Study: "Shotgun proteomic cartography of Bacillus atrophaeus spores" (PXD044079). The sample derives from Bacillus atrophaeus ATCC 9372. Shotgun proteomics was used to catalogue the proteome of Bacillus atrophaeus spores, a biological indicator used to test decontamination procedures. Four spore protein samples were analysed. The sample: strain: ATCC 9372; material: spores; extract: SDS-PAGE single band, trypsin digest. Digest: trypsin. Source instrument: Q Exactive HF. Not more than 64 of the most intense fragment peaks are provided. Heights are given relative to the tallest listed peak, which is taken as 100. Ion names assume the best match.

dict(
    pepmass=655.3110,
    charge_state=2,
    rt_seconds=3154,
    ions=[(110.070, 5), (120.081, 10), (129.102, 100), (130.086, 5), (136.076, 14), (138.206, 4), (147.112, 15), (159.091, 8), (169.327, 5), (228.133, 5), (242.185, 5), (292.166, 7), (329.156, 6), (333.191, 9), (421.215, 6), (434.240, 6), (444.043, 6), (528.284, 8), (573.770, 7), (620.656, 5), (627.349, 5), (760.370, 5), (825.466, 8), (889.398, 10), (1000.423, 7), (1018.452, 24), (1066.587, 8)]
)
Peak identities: 147.112 (y1 +K); 333.191 (y2 +W); 434.240 (y3 +T); 760.370 (y5 +YY); 889.398 (y6 +E); 1018.452 (y7 +E); 573.770 (y8^2 +K); 292.166 (b2 +YK); 421.215 (b3 +E); 129.102 (y1-H2O); 130.086 (y1-NH3); 1000.423 (y7-H2O); 136.076 (Y immonium); 159.091 (W immonium)
Suggested sequence: YKEEYYTWK
Confidence in the match: confident, 99%
PTMs: none
Monoisotopic mass: 1308.6027 Da
Precursor error: +3.7 ppm
Backbone bonds with an ion: 7 of 8
Observed mass: 1308.607 Da